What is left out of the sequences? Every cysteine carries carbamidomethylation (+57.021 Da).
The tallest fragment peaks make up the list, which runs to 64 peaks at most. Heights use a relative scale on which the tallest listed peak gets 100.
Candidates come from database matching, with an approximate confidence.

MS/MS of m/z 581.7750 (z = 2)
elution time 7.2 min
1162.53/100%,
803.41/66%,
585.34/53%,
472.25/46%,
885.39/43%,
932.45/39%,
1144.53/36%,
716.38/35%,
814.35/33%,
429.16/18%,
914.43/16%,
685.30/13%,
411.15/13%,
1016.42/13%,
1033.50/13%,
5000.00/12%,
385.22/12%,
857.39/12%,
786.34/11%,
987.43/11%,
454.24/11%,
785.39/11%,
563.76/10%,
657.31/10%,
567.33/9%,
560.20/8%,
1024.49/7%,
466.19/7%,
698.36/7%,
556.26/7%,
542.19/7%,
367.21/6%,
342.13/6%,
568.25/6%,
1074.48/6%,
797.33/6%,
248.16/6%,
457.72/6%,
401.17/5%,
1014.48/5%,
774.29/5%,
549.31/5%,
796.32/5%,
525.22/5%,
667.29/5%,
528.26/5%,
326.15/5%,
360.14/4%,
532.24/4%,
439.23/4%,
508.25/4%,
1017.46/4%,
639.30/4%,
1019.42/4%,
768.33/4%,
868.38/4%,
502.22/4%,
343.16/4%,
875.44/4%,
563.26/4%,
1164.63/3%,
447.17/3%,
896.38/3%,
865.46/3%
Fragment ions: 248.16 = y2; 385.22 = y3; 472.25 = y4; 585.34 = y5; 716.38 = y6; 803.41 = y7; 932.45 = y8; 1033.50 = y9; 360.14 = b3; 447.17 = b4; 367.21 = y3-H2O; 454.24 = y4-H2O; 567.33 = y5-H2O; 698.36 = y6-H2O; 785.39 = y7-H2O; 914.43 = y8-H2O; 457.72 = y8-H2O^2+; 508.25 = y9-H2O^2+; 342.13 = b3-H2O; 429.16 = b4-H2O; 560.20 = b5-H2O; 1162.53 = precursor; 326.15 = internal SHT; 439.23 = internal ISHT
Peptide matches:
#1 ETESMISHTK [0.99]
Mods: none
Formula: C47H79N13O19S
Theoretical neutral mass: 1161.5336 Da
Matched intensity: 58%
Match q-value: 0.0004
Neutral mass: 1161.535 Da

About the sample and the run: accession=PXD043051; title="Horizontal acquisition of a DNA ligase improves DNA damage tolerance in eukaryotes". Taxon: Adineta vaga. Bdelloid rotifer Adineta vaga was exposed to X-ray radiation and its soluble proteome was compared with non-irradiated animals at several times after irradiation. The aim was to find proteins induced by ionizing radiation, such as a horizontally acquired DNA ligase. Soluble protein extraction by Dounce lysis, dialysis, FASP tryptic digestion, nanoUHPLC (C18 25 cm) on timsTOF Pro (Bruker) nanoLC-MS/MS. Sample details: material: whole animal soluble protein extract. Enzyme used for proteolysis: trypsin. Measured on timsTOF Pro.